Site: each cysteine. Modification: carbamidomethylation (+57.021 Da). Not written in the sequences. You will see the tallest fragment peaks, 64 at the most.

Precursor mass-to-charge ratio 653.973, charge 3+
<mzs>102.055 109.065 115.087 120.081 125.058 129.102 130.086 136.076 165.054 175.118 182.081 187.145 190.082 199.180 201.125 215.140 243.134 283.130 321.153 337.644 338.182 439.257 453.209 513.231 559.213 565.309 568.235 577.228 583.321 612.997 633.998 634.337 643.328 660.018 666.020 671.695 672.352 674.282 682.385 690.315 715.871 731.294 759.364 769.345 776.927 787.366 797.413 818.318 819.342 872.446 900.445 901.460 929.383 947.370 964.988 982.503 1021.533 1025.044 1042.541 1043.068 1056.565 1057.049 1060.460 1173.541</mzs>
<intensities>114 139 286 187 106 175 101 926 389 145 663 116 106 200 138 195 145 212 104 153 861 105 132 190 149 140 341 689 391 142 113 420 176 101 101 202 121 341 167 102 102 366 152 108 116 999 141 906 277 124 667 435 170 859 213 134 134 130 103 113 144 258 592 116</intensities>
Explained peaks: {"y1 +R": 175.12, "y2 +Y": 338.18, "y3 +D": 453.21, "y4 +D": 568.24, "y5 +Y": 731.29, "y6 +S": 818.32, "y7 +E": 947.37, "y8 +I": 1060.46, "y9 +I": 1173.54, "b5": 577.23, "b6 +P": 674.28, "b6^2": 337.64, "b7 +I": 787.37, "b8 +I": 900.45, "y2-17": 321.15, "b5-64": 513.23, "b5-18": 559.21, "b7-18": 769.35, "a7": 759.36, "int IE-28": 215.14, "int IE": 243.13, "int DPII": 439.26, "Imm-E": 102.06, "Imm-Y": 136.08}
Call: (fo)-GTM(ox)KDPIIIESYDDYR
Assignment confidence: moderate, 80%
Alternatives: none

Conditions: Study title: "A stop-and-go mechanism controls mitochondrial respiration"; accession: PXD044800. Sample origin: Saccharomyces cerevisiae. The sample: material: mitochondria. The proteins had been digested by trypsin. Measurements were performed with Orbitrap Exploris 480 as the instrument.